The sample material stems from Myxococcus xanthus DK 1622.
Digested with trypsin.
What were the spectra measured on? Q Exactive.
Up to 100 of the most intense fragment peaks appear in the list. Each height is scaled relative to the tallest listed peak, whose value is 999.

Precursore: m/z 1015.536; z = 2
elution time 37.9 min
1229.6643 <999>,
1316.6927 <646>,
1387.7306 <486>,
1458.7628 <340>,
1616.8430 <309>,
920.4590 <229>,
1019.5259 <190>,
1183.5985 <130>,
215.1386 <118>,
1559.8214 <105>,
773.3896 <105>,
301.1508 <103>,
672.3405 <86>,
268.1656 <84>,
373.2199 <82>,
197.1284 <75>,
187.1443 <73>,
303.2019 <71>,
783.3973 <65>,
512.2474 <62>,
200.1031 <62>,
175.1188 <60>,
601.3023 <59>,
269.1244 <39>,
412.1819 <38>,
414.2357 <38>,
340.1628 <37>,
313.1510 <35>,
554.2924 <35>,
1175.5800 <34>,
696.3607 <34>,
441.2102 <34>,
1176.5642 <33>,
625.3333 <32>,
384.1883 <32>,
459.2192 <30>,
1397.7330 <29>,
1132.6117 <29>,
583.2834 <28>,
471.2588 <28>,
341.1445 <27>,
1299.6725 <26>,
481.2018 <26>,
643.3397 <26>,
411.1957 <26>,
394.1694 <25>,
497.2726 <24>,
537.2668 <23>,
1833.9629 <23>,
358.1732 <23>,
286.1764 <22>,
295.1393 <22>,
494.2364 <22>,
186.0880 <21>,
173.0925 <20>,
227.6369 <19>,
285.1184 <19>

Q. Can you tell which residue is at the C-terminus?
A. R = arginine.

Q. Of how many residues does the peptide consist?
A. 20 residues in total.

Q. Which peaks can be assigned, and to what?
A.
173.0925 int(TA)
175.1188 y1
186.0880 int(QG)
187.1443 a2
197.1284 b2-H2O
200.1031 int(AQ)
215.1386 b2
268.1656 b3-H2O
286.1764 b3
295.1393 int(NPT-H2O)
301.1508 int(TAQ)
313.1510 int(NPT)
358.1732 int(TAQG)
373.2199 y3
414.2357 b4
471.2588 b5
554.2924 b6-H2O
601.3023 y5
625.3333 b7-H2O
643.3397 b7
672.3405 y6
696.3607 b8-H2O
773.3896 y7
783.3973 b9-H2O
920.4590 y8
1019.5259 y9
1132.6117 y10
1229.6643 y11
1299.6725 y12-NH3
1316.6927 y12
1387.7306 y13
1458.7628 y14
1559.8214 y15
1616.8430 y16

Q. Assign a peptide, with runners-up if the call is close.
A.
  ITAQGTAASPIVFTANNPTR (99%)

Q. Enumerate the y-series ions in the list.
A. y1, y3, y5, y6, y7, y8, y9, y10, y11, y12, y13, y14, y15 and y16.

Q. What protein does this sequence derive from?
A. Lipoprotein (MXAN_5290, Q1D1N1), residues 164 to 183.